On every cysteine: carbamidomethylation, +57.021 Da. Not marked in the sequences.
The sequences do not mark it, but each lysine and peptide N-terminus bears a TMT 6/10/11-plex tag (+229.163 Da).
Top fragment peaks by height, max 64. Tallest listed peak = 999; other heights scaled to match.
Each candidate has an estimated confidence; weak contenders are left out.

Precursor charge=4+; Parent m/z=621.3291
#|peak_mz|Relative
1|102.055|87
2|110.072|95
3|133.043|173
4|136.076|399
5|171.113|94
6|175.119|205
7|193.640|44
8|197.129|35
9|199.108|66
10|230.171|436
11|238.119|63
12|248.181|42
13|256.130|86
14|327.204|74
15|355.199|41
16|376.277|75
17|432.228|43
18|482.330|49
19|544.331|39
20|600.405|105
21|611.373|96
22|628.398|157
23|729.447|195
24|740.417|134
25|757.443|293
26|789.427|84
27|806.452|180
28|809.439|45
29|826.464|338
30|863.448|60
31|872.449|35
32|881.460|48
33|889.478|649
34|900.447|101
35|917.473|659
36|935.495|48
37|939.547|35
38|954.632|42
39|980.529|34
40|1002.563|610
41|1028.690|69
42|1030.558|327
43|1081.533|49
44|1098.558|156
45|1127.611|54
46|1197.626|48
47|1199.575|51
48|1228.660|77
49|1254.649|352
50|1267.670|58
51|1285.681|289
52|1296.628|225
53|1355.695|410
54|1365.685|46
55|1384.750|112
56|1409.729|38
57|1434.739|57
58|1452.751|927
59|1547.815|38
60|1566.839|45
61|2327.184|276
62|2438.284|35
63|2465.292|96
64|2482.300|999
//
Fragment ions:
175.119 → y1 +R
806.452 → y4 +CNK
935.495 → y5 +E
1098.558 → y6 +Y
1197.626 → y7 +V
1254.649 → y8 +G
1355.695 → y9 +T
1452.751 → y10 +P
193.640 → b1^2+ +R
628.398 → b3 +LE
757.443 → b4 +E
917.473 → b5 +C
1030.558 → b6 +L
1127.611 → b7 +P
1228.660 → b8 +T
1285.681 → b9 +G
1384.750 → b10 +V
1547.815 → b11 +Y
789.427 → y4-NH3
1081.533 → y6-NH3
1434.739 → y10-H2O
482.330 → b2-NH3
611.373 → b3-NH3
740.417 → b4-NH3
900.447 → b5-NH3
1267.670 → b9-H2O
600.405 → a3
729.447 → a4
889.478 → a5
1002.563 → a6
2482.300 → prec
171.113 → internal PT-CO
199.108 → internal PT
238.119 → internal PTG-H2O
256.130 → internal PTG
355.199 → internal PTGV
102.055 → E immonium
133.043 → C(cam) immonium
136.076 → Y immonium
230.171 → cleaved tag
Interpretation: RLEECLPTGVYECNKR, probability 99%
Cleavages seen: 12 of 15
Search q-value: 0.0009
Species: Homo sapiens

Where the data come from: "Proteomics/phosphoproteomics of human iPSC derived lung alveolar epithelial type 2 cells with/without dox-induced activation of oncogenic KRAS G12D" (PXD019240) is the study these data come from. Sample species: Homo sapiens. Conditions of this sample: strain: iPSC line with NKX2-1 GFP and SFTPC tdTomato reporters; material: iPSC-derived alveolar epithelial type 2 cells; genotype: doxycycline-inducible KRAS G12D in AAVS1; extract: whole proteome; tmt mix: doxycycline vs vehicle. Peptides were produced with trypsin as the protease. The data come from Q Exactive HF-X. Fragment m/z values are singly charged equivalents where a charge could be assigned, and as recorded otherwise.